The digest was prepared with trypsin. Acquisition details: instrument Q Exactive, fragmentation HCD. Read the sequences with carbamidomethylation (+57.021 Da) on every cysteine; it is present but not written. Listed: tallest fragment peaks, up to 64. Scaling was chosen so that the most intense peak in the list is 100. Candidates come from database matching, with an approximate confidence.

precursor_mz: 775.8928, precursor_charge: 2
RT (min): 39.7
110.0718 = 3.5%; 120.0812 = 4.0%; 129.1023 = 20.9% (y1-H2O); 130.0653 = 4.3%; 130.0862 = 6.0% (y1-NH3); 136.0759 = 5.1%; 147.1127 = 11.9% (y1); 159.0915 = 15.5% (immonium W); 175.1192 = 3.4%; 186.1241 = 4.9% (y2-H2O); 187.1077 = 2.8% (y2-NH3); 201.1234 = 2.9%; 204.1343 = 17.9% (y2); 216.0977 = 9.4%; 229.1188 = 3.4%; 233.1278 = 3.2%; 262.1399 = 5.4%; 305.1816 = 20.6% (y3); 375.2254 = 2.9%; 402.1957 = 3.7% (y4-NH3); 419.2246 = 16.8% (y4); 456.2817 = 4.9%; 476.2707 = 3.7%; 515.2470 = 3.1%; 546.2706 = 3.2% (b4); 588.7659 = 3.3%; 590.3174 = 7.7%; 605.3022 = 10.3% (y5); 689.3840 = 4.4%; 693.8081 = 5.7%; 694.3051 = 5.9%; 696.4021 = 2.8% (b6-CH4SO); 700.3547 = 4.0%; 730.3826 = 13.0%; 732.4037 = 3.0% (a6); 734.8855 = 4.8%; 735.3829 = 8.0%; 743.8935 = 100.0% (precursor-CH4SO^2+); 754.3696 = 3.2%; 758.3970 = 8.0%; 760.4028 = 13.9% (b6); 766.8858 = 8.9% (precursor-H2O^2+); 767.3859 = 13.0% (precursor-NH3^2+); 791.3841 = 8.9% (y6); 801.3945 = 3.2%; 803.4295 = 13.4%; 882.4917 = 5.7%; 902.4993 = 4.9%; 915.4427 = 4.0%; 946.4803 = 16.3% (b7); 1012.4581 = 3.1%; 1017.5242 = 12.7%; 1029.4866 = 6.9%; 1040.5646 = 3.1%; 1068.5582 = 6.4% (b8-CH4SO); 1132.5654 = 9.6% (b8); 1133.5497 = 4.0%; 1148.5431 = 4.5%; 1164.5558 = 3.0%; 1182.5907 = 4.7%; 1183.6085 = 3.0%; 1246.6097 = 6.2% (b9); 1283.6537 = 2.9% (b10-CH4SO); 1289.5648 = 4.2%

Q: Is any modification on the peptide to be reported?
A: Yes, report oxidation on M1.

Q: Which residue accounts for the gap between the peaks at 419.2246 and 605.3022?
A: The step is 186.0776; tryptophan (W) has residue mass 186.0793 and matches it.

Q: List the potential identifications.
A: M[Oxidation]RLETIWWNTGK 99%

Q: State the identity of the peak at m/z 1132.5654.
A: The identity of the m/z 1132.5654 peak is b8: the first 8 residues (MRLETIWW), charge 1+.

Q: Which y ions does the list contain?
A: y1, y2, y3, y4, y5 and y6.

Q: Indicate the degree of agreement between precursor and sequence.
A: The calculated m/z comes out at 775.8928, for an error of -0.1 ppm.